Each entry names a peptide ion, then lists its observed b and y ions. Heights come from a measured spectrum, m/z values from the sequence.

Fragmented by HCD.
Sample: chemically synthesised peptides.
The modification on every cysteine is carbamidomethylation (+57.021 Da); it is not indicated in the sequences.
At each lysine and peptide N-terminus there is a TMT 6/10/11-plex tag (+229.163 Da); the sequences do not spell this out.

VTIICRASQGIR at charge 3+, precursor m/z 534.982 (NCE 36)
175.119 [100.0] "y1"
288.203 [3.8] "y2"
329.239 [23.1] "b1"
345.224 [10.3] "y3"
394.230 [7.7] "y7²⁺"
430.286 [29.5] "b2"
473.283 [10.3] "y4"
474.246 [2.6] "y8²⁺"
486.797 [15.4] "b6²⁺"
543.370 [69.2] "b3"
560.315 [30.8] "y5"
565.831 [10.3] "b8²⁺"
587.330 [9.0] "y10²⁺"
629.861 [16.7] "b9²⁺"
631.352 [48.7] "y6"
637.854 [38.5] "y11²⁺"
656.454 [33.3] "b4"
658.371 [97.4] "b10²⁺"
714.913 [43.6] "b11²⁺"
816.485 [5.1] "b5"

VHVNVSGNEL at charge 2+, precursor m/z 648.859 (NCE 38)
132.102 [6.7] "y1"
261.145 [2.2] "y2"
329.239 [28.9] "b1"
389.742 [53.3] "b5²⁺"
433.258 [24.4] "b6²⁺"
461.769 [26.7] "b7²⁺"
466.298 [100.0] "b2"
518.790 [15.6] "b8²⁺"
565.366 [48.9] "b3"
583.312 [8.9] "b9²⁺"
679.409 [60.0] "b4"
778.477 [22.2] "b5"
865.509 [8.9] "b6"
922.531 [6.7] "b7"
1036.574 [6.7] "b8"

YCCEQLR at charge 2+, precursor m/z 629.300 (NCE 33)
175.119 [100.0] "y1"
288.203 [9.0] "y2"
393.234 [30.0] "b1"
416.262 [39.0] "y3"
545.304 [5.0] "y4"
553.264 [25.0] "b2"
705.335 [6.0] "y5"
713.295 [15.0] "b3"
842.337 [25.0] "b4"
865.365 [15.0] "y6"
970.396 [29.0] "b5"
1083.480 [15.0] "b6"

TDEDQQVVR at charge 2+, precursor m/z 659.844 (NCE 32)
175.119 [51.0] "y1"
274.187 [5.0] "y2"
331.218 [10.0] "b1"
373.256 [4.0] "y3"
446.245 [37.0] "b2"
501.314 [4.0] "y4"
575.287 [17.0] "b3"
629.373 [96.0] "y5"
690.314 [100.0] "b4"
744.400 [13.0] "y6"
818.373 [23.0] "b5"
873.442 [40.0] "y7"
946.432 [43.0] "b6"
988.469 [17.0] "y8"
1045.500 [33.0] "b7"
1144.568 [28.0] "b8"

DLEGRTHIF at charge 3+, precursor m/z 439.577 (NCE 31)
166.086 [16.0] "y1"
279.170 [2.0] "y2"
345.197 [7.0] "b1"
365.703 [2.0] "y6²⁺"
400.727 [6.0] "b5²⁺"
451.251 [9.0] "b6²⁺"
458.281 [7.0] "b2"
519.780 [100.0] "b7²⁺"
576.322 [5.0] "b8²⁺"
587.324 [10.0] "b3"
730.399 [2.0] "y6"
901.494 [2.0] "b6"

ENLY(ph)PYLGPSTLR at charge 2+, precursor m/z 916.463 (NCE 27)
175.119 [40.0] "y1"
288.203 [7.0] "y2"
359.213 [72.0] "b1"
389.251 [14.0] "y3"
473.256 [51.0] "b2"
573.336 [34.0] "y5"
586.340 [39.0] "b3"
630.357 [76.0] "y6"
743.441 [18.0] "y7"
829.369 [100.0] "b4"
1003.557 [95.0] "y9"
1089.486 [10.0] "b6"
1202.570 [58.0] "b7"
1246.587 [29.0] "y10"
1259.591 [17.0] "b8"
1359.671 [24.0] "y11"
1473.714 [34.0] "y12"

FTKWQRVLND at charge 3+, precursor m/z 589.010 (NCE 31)
134.045 [6.5] "y1"
248.088 [38.7] "y2"
361.172 [16.1] "y3"
377.239 [22.6] "b1"
418.276 [70.9] "b3²⁺"
478.286 [9.7] "b2"
511.315 [70.9] "b4²⁺"
575.345 [87.1] "b5²⁺"
616.341 [12.9] "y5"
644.372 [16.1] "y8²⁺"
653.395 [9.7] "b6²⁺"
694.896 [100.0] "y9²⁺"
759.471 [12.9] "b8²⁺"
930.479 [9.7] "y7"

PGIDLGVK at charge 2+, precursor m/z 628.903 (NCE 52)
327.223 [5.0] "b1"
376.276 [86.0] "y1"
384.244 [100.0] "b2"
475.344 [18.0] "y2"
497.328 [24.0] "b3"
532.366 [34.0] "y3"
612.355 [97.0] "b4"
645.450 [22.0] "y4"
725.440 [10.0] "b5"
760.477 [6.0] "y5"
782.461 [12.0] "b6"
930.582 [2.0] "y7"

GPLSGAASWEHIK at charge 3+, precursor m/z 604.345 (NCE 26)
287.192 [3.0] "b1"
313.713 [66.0] "y3²⁺"
376.276 [100.0] "y1"
378.234 [16.0] "y4²⁺"
471.274 [24.0] "y5²⁺"
489.360 [59.0] "y2"
497.328 [4.0] "b3"
514.790 [21.0] "y6²⁺"
550.309 [6.0] "y7²⁺"
626.419 [62.0] "y3"
641.382 [9.0] "b5"
657.854 [4.0] "y10²⁺"
661.838 [90.0] "b11²⁺"
712.419 [15.0] "b6"
718.380 [51.0] "b12²⁺"
755.461 [29.0] "y4"
783.456 [25.0] "b7"
870.488 [35.0] "b8"
941.541 [6.0] "y5"
1028.573 [6.0] "y6"
1056.568 [16.0] "b9"
1185.610 [39.0] "b10"